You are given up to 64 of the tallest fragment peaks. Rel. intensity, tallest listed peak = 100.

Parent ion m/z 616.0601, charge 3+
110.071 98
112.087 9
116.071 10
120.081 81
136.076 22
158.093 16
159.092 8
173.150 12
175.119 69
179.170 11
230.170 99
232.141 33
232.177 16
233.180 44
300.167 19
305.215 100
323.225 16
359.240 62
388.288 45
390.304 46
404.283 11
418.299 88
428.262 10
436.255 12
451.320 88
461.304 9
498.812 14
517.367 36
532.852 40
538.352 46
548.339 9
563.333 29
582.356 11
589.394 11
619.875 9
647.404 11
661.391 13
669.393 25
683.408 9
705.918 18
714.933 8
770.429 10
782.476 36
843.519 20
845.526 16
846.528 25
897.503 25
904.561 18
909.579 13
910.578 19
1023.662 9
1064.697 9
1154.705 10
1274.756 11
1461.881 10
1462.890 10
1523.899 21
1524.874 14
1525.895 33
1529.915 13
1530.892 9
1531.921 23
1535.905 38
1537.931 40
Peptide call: [+304.2071]-IVK[+304.2071]DLMSK[+304.2071], 0.99
Monoisotopic mass: 1845.1579 Da | Mass error: +0.3 ppm | Bonds covered: 7 of 7 | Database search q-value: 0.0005 | Source protein: Phosphoglycerate kinase 1 (PGK1, P00558) | Location: 265-272 | Neutral mass: 1845.158 Da
Matched peaks:
110.071 98 ?
112.087 9 ?
116.071 10 ?
120.081 81 ?
136.076 22 ?
158.093 16 ?
159.092 8 ?
173.150 12 ?
175.119 69 ?
179.170 11 ?
230.170 99 ?
232.141 33 ?
232.177 16 ?
233.180 44 ?
300.167 19 ?
305.215 100 cleaved tag
323.225 16 ?
359.240 62 ?
388.288 45 ?
390.304 46 a1
404.283 11 ?
418.299 88 b1
428.262 10 ?
436.255 12 ?
451.320 88 y1
461.304 9 ?
498.812 14 ?
517.367 36 b2
532.852 40 b4++
538.352 46 y2
548.339 9 ?
563.333 29 ?
582.356 11 ?
589.394 11 b5++
619.875 9 ?
647.404 11 internal VK[+304.2071]D
661.391 13 ?
669.393 25 y3
683.408 9 ?
705.918 18 ?
714.933 8 ?
770.429 10 ?
782.476 36 y4
843.519 20 ?
845.526 16 ?
846.528 25 ?
897.503 25 y5
904.561 18 ?
909.579 13 ?
910.578 19 ?
1023.662 9 ?
1064.697 9 b4
1154.705 10 ?
1274.756 11 ?
1461.881 10 ?
1462.890 10 ?
1523.899 21 ?
1524.874 14 ?
1525.895 33 ?
1529.915 13 ?
1530.892 9 ?
1531.921 23 ?
1535.905 38 ?
1537.931 40 ?

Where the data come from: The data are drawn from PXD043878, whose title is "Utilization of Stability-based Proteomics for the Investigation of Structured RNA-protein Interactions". The sample comes from Homo sapiens. Enzyme used for proteolysis: trypsin. Spectra from Orbitrap Exploris 480, fragmentation method HCD.